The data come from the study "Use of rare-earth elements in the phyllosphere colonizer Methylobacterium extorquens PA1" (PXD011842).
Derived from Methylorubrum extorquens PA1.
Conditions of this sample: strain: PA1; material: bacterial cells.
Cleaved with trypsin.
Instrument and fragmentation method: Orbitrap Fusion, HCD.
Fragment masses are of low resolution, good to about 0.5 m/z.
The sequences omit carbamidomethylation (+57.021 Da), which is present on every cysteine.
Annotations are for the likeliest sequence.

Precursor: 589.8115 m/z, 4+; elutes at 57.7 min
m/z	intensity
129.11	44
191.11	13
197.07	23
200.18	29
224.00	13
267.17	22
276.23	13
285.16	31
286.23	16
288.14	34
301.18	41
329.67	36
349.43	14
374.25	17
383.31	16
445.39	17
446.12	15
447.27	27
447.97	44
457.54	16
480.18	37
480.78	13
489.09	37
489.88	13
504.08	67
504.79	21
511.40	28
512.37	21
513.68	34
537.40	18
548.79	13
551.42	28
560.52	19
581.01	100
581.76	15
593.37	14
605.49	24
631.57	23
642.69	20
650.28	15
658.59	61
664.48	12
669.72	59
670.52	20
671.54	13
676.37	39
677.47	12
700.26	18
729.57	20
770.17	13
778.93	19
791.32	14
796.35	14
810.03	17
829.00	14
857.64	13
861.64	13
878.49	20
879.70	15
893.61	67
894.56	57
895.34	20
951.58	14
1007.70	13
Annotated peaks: 658.59 [y6], 729.57 [y7], 857.64 [y9], 480.18 [y10 2+], 551.42 [b5], 276.23 [b5 2+], 664.48 [b6], 383.31 [b7 2+], 878.49 [b8], 778.93 [b16 2+], 129.11 [y1-H2O], 861.64 [b8-NH3], 770.17 [b16-H2O 2+], 200.18 [a2]
Proposed peptide: ARADHITISGFDGGTGAAPLTSIK
Match confidence: secure
PTMs: none; Precursor error: -0.6 ppm; Matched intensity: 21%; Backbone bonds with an ion: 9 of 23; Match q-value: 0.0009; Measured neutral mass: 2355.217 Da; Order taken from the database: A1-H5, S9-G14, P19-K24